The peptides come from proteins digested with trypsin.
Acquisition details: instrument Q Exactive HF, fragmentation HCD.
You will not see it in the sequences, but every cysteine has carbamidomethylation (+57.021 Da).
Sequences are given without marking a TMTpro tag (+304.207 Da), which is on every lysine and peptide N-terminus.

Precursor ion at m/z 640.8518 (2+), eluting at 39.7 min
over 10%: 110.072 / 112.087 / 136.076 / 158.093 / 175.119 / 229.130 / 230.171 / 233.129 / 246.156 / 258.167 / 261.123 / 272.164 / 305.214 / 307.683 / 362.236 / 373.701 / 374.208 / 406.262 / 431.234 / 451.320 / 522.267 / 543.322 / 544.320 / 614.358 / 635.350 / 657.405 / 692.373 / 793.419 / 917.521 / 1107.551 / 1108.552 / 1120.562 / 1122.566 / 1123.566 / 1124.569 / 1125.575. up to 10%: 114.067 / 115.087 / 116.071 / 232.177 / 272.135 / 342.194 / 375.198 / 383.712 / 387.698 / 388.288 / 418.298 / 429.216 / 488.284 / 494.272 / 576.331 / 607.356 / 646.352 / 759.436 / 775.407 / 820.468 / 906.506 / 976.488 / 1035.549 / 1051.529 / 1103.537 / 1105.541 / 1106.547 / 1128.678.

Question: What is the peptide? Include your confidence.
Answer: GCIGTLEAR
Match confidence: firm, 99%
Next best: n/a

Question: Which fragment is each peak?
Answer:
112.087	immonium R-NH3
158.093	y1-NH3
175.119	y1
229.130	y2-NH3
246.156	y2
305.214	tag ion
362.236	b1
375.198	y3
488.284	y4
494.272	a2
522.267	b2
607.356	a3
635.350	b3
646.352	y6
692.373	b4
759.436	y7
775.407	b5-H2O
793.419	b5
906.506	b6
1035.549	b7
Probably mixed in: THACTEPYIIAANR/3 at m/z 641.00, with y4 431.234, b2 543.322, y5 544.320, b3 614.358, y6 657.405, y7 820.468, y8 917.521